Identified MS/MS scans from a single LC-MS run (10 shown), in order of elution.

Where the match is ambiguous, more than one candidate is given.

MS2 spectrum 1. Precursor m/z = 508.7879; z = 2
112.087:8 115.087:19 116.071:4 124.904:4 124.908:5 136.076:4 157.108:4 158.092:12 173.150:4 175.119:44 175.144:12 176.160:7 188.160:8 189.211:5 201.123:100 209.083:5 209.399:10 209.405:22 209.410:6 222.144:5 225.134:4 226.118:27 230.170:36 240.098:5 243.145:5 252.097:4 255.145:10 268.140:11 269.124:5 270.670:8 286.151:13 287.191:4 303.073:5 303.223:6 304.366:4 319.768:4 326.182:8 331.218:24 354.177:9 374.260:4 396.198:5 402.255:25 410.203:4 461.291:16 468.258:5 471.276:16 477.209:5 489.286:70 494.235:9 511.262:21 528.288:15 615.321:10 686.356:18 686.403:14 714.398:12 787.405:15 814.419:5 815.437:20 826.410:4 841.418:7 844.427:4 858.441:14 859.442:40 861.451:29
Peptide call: (tmt)-TASPQQR [95%]
Precursor mass error: -0.1 ppm; Explained intensity: 43%; Backbone bonds with an ion: 5 of 6; Observed mass: 1015.561 Da
Assigned peaks: 112.09 = immonium R-NH3, 157.11 = y1-H2O+, 158.09 = y1-NH3+, 175.12 = y1+, 230.17 = cleaved tag, 286.15 = y2-NH3+, 303.22 = a1+, 331.22 = b1+, 354.18 = int. PQQ, 374.26 = a2+, 402.26 = b2+, 461.29 = a3+, 471.28 = b3-H2O+, 489.29 = b3+, 511.26 = y4-NH3+, 528.29 = y4+, 615.32 = y5+, 686.36 = y6+, 686.40 = a5+, 714.40 = b5+

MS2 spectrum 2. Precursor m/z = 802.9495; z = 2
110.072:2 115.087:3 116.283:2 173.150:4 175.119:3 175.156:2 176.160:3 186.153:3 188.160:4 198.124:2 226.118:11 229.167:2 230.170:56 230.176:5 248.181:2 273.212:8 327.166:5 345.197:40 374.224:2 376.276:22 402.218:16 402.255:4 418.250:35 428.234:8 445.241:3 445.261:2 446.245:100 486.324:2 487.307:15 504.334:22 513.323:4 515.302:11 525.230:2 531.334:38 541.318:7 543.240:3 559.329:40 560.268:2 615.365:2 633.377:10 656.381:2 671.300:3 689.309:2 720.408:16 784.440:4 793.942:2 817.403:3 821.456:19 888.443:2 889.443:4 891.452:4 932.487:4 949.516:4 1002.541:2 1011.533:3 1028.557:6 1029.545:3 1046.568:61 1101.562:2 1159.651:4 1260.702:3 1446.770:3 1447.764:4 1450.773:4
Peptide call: (tmt)-DTIPQTSEQK(tmt) [99%]
Precursor mass error: +1.3 ppm; Explained intensity: 82%; Backbone bonds with an ion: 9 of 9; Observed mass: 1603.884 Da
Assigned peaks: 198.12 = int. PQ-CO, 226.12 = int. PQ, 230.17 = cleaved tag, 327.17 = int. PQT, 345.20 = b1+, 376.28 = y1+, 418.25 = a2+, 428.23 = b2-H2O+, 446.25 = b2+, 486.32 = y2-H2O+, 487.31 = y2-NH3+, 504.33 = y2+, 531.33 = a3+, 541.32 = b3-H2O+, 543.24 = int. PQTSE, 559.33 = b3+, 615.37 = y3-H2O+, 633.38 = y3+, 656.38 = b4+, 671.30 = int. PQTSEQ, 720.41 = y4+, 784.44 = b5+, 793.94 = prec-H2O++, 821.46 = y5+, 932.49 = y6-NH3+, 949.52 = y6+, 1028.56 = y7-H2O+, 1029.55 = y7-NH3+, 1046.57 = y7+, 1101.56 = b8+, 1159.65 = y8+, 1260.70 = y9+

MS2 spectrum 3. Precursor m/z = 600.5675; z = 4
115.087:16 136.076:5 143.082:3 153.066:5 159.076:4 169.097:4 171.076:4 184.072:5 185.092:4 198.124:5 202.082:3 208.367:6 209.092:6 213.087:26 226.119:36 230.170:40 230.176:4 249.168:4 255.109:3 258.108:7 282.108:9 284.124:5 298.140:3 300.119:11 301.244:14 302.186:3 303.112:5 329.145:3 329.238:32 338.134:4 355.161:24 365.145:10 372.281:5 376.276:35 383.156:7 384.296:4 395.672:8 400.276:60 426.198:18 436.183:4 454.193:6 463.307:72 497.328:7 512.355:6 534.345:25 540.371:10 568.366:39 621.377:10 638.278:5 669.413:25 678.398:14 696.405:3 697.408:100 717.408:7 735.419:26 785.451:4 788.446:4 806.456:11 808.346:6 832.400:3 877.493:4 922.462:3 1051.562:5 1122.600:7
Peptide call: (tmt)-VAPAEPQEAPDSTAAGGSASK(tmt) [99%]
Precursor mass error: +1.1 ppm; Explained intensity: 87%; Backbone bonds with an ion: 15 of 20; Observed mass: 2398.241 Da
Assigned peaks: 115.09 = int. AA-CO, 143.08 = int. AA, 159.08 = int. SA, 169.10 = int. AP, 184.07 = int. GGS-H2O, 185.09 = int. PD-CO, 198.12 = int. PQ-CO, 202.08 = int. GGS, 213.09 = int. PD, 226.12 = int. PQ, 230.17 = cleaved tag, 258.11 = int. QE, 282.11 = int. PDS-H2O, 284.12 = int. APD, 298.14 = int. PAE, 300.12 = int. PDS, 301.24 = a1+, 302.19 = y4-H2O++, 329.15 = int. QEA, 329.24 = b1+, 355.16 = int. EPQ, 372.28 = a2+, 376.28 = y1+, 400.28 = b2+, 426.20 = int. AEPQ, 463.31 = y2+, 497.33 = b3+, 534.35 = y3+, 540.37 = a4+, 568.37 = b4+, 621.38 = y4+, 638.28 = int. PQEAPD, 669.41 = a5+, 678.40 = y5+, 697.41 = b5+, 717.41 = y6-H2O+, 735.42 = y6+, 788.45 = y7-H2O+, 806.46 = y7+, 877.49 = y8+, 1051.56 = b8+, 1122.60 = b9+

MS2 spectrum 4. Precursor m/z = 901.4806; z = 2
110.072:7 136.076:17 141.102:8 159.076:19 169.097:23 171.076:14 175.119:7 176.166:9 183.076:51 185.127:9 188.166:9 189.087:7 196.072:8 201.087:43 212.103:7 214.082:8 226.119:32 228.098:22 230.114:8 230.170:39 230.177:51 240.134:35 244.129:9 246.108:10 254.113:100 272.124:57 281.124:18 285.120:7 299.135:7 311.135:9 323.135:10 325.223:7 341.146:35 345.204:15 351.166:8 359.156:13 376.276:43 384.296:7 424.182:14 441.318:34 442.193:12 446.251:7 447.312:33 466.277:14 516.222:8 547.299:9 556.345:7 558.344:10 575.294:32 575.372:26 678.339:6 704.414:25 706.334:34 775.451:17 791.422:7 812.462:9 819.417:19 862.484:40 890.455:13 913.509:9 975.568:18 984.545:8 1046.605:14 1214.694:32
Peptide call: (ac)-ASASTQPAALSAEQAK(tmt) [99%]
Precursor mass error: +2.6 ppm; Explained intensity: 65%; Backbone bonds with an ion: 12 of 15; Observed mass: 1800.947 Da
Assigned peaks: 141.10 = int. PA-CO, 159.08 = int. SA, 169.10 = int. PA, 171.08 = int. ST-H2O, 183.08 = b2-H2O+, 185.13 = int. AL, 189.09 = int. ST, 201.09 = b2+, 212.10 = int. TQ-H2O, 226.12 = int. QP, 228.10 = int. SAS-H2O, 230.11 = int. TQ, 230.17 = cleaved tag, 240.13 = int. PAA, 244.13 = a3+, 246.11 = int. SAS, 254.11 = b3-H2O+, 272.12 = b3+, 341.15 = b4-H2O+, 359.16 = b4+, 376.28 = y1+, 442.19 = b5-H2O+, 447.31 = y2+, 558.34 = y3-NH3+, 575.37 = y3+, 704.41 = y4+, 775.45 = y5+, 862.48 = y6+, 975.57 = y7+, 1046.61 = y8+, 1214.69 = y10+

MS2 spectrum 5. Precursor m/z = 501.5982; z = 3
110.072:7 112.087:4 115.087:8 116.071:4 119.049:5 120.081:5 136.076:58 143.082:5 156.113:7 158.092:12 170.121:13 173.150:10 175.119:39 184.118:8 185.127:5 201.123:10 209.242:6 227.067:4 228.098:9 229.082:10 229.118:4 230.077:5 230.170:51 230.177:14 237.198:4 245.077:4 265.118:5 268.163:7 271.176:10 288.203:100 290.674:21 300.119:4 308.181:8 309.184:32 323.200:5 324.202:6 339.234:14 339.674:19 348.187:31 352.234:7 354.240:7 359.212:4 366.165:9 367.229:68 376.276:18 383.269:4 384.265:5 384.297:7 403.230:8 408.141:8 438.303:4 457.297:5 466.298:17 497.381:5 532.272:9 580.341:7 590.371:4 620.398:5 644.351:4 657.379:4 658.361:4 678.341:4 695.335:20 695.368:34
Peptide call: (tmt)-HVNDLYEDLR [99%]
Precursor mass error: -0.0 ppm; Explained intensity: 68%; Backbone bonds with an ion: 9 of 9; Observed mass: 1501.773 Da
Assigned peaks: 110.07 = immonium H, 112.09 = immonium R-NH3, 136.08 = immonium Y, 158.09 = y1-NH3+, 175.12 = y1+, 184.12 = b1++, 201.12 = int. DL-CO, 227.07 = int. ED-H2O, 229.12 = int. DL, 230.08 = int. ND, 230.17 = cleaved tag, 245.08 = int. ED, 271.18 = y2-NH3+, 288.20 = y2+, 290.67 = b3++, 339.23 = a1+, 339.67 = b4-NH3++, 348.19 = b4++, 367.23 = b1+, 403.23 = y3+, 408.14 = int. YED, 438.30 = a2+, 466.30 = b2+, 532.27 = y4+, 580.34 = b3+, 678.34 = b4-NH3+, 695.34 = y5+, 695.37 = b4+

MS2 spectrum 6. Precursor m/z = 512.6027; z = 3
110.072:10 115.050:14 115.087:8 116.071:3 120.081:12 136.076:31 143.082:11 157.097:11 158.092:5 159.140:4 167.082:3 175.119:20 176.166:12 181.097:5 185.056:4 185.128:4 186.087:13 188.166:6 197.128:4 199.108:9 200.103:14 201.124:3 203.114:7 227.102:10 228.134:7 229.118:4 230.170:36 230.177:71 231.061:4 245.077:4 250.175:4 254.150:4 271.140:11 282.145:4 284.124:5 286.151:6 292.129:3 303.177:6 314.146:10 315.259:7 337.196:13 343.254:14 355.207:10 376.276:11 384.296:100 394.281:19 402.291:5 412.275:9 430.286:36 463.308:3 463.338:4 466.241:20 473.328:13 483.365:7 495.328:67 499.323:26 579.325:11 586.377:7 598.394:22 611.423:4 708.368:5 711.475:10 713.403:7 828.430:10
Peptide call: (tmt)-LSPADDELYQR [99%]
Precursor mass error: +2.1 ppm; Explained intensity: 27%; Backbone bonds with an ion: 8 of 10; Observed mass: 1534.786 Da
Assigned peaks: 136.08 = immonium Y, 158.09 = y1-NH3+, 175.12 = y1+, 230.17 = cleaved tag, 284.12 = int. PAD, 286.15 = y2-NH3+, 303.18 = y2+, 315.26 = a1+, 343.25 = b1+, 402.29 = a2+, 412.28 = b2-H2O+, 430.29 = b2+, 466.24 = y3+, 579.33 = y4+, 708.37 = y5+, 713.40 = b5+, 828.43 = b6+

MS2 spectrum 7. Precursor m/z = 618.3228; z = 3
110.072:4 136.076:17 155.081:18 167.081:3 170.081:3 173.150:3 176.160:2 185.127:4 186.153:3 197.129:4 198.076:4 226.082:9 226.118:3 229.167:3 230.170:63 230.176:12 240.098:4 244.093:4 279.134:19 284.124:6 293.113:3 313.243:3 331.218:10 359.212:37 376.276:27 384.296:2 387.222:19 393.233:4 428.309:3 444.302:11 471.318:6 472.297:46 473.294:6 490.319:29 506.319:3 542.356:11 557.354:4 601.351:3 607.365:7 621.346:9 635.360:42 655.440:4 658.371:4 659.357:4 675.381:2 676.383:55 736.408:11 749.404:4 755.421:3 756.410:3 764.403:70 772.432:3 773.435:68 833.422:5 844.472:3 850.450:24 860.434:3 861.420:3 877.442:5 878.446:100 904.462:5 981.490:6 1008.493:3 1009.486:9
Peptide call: (tmt)-EIYENMAPGENK(tmt) [99%]
Precursor mass error: +1.3 ppm; Explained intensity: 84%; Backbone bonds with an ion: 10 of 11; Observed mass: 1851.947 Da
Assigned peaks: 136.08 = immonium Y, 155.08 = int. PG, 226.08 = int. EN-H2O, 226.12 = int. APG, 230.17 = cleaved tag, 244.09 = int. EN, 284.12 = int. PGE, 293.11 = int. YE, 331.22 = a1+, 359.21 = b1+, 376.28 = y1+, 387.22 = y5++, 444.30 = a2+, 472.30 = b2+, 473.29 = y2-NH3+, 490.32 = y2+, 601.35 = y3-H2O+, 607.37 = a3+, 635.36 = b3+, 658.37 = y4-H2O+, 659.36 = y4-NH3+, 676.38 = y4+, 736.41 = a4+, 755.42 = y5-H2O+, 756.41 = y5-NH3+, 764.40 = b4+, 773.44 = y5+, 844.47 = y6+, 850.45 = a5+, 860.43 = b5-H2O+, 861.42 = b5-NH3+, 878.45 = b5+, 981.49 = a6+, 1009.49 = b6+

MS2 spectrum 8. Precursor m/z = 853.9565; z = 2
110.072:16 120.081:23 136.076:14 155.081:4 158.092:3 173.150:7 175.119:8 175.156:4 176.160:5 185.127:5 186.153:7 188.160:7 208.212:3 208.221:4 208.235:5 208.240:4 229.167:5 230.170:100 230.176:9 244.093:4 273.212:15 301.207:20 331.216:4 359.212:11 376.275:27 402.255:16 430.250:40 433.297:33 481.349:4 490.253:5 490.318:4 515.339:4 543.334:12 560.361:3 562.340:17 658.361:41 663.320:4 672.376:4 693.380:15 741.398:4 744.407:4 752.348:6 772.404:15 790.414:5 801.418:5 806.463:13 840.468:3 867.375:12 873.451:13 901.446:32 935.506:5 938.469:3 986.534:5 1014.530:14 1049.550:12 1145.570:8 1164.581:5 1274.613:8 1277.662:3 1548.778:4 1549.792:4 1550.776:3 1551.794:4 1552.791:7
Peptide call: (tmt)-AELDNELMEGK(tmt) [99%]
Precursor mass error: +1.3 ppm; Explained intensity: 67%; Backbone bonds with an ion: 10 of 10; Observed mass: 1705.898 Da
Assigned peaks: 230.17 = cleaved tag, 244.09 = int. NE, 273.21 = a1+, 301.21 = b1+, 376.28 = y1+, 402.26 = a2+, 430.25 = b2+, 433.30 = y2+, 515.34 = a3+, 543.33 = b3+, 562.34 = y3+, 658.36 = b4+, 693.38 = y4+, 744.41 = a5+, 772.40 = b5+, 806.46 = y5+, 873.45 = a6+, 901.45 = b6+, 935.51 = y6+, 986.53 = a7+, 1014.53 = b7+, 1049.55 = y7+, 1145.57 = b8+, 1164.58 = y8+, 1274.61 = b9+, 1277.66 = y9+

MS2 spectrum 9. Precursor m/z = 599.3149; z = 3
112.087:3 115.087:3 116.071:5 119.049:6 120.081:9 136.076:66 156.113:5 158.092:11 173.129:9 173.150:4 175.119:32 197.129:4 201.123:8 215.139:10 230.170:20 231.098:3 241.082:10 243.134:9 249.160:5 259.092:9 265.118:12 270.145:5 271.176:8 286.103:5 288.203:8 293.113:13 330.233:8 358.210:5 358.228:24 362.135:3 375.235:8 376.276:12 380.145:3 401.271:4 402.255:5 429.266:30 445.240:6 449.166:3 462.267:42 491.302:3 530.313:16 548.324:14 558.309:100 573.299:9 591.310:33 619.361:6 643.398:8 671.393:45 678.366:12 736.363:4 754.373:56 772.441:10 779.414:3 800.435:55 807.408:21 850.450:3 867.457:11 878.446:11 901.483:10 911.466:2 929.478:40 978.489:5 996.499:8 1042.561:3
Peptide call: (tmt)-QAELEEIYESSIR [99%]
Precursor mass error: +1.5 ppm; Explained intensity: 84%; Backbone bonds with an ion: 12 of 12; Observed mass: 1794.923 Da
Assigned peaks: 112.09 = immonium R-NH3, 136.08 = immonium Y, 158.09 = y1-NH3+, 173.13 = int. SI-CO, 175.12 = y1+, 201.12 = int. SI, 215.14 = int. EL-CO, 230.17 = cleaved tag, 231.10 = int. EE-CO, 241.08 = int. EE-H2O, 243.13 = int. EL, 259.09 = int. EE, 265.12 = int. YE-CO, 271.18 = y2-NH3+, 288.20 = y2+, 293.11 = int. YE, 330.23 = a1+, 358.21 = y3-NH3+, 358.23 = b1+, 362.14 = int. YES-H2O, 375.24 = y3+, 380.15 = int. YES, 401.27 = a2+, 429.27 = b2+, 445.24 = y4-NH3+, 462.27 = y4+, 530.31 = a3+, 558.31 = b3+, 573.30 = y5-H2O+, 591.31 = y5+, 643.40 = a4+, 671.39 = b4+, 736.36 = y6-H2O+, 754.37 = y6+, 772.44 = a5+, 800.44 = b5+, 867.46 = y7+, 901.48 = a6+, 911.47 = b6-H2O+, 929.48 = b6+, 978.49 = y8-H2O+, 996.50 = y8+, 1042.56 = b7+

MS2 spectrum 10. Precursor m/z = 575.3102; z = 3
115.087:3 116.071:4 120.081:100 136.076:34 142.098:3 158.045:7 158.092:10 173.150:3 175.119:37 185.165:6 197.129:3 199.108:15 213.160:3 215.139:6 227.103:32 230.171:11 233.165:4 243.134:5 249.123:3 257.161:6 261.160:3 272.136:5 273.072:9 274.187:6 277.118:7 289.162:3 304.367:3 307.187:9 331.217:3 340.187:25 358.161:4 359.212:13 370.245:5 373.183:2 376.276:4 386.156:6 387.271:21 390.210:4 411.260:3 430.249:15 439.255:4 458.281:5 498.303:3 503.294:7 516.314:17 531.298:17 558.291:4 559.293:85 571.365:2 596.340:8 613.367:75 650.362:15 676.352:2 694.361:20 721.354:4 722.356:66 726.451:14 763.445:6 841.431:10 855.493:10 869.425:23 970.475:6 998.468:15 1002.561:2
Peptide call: (tmt)-EAEYFELPELVR [99%]
Precursor mass error: +3.3 ppm; Explained intensity: 86%; Backbone bonds with an ion: 11 of 11; Observed mass: 1722.909 Da
Assigned peaks: 120.08 = immonium F, 136.08 = immonium Y, 158.09 = y1-NH3+, 175.12 = y1+, 185.17 = int. LV-CO, 199.11 = int. PE-CO, 213.16 = int. LV, 215.14 = int. EL-CO, 227.10 = int. PE, 230.17 = cleaved tag, 243.13 = int. EL, 249.12 = int. FE-CO, 257.16 = y2-NH3+, 274.19 = y2+, 277.12 = int. FE, 307.19 = y5++, 331.22 = a1+, 340.19 = int. ELP, 359.21 = b1+, 370.25 = y3-NH3+, 387.27 = y3+, 430.25 = b2+, 439.26 = int. PELV, 498.30 = y4-H2O+, 516.31 = y4+, 531.30 = a3+, 559.29 = b3+, 596.34 = y5-NH3+, 613.37 = y5+, 694.36 = a4+, 722.36 = b4+, 726.45 = y6+, 841.43 = a5+, 855.49 = y7+, 869.43 = b5+, 970.48 = a6+, 998.47 = b6+, 1002.56 = y8+

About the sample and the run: Species of origin: Homo sapiens. Experimental condition: run type: fraction series; material: cells; fraction: 2. The protease used was trypsin. Fragmentation was carried out by HCD, with Q Exactive HF as the instrument.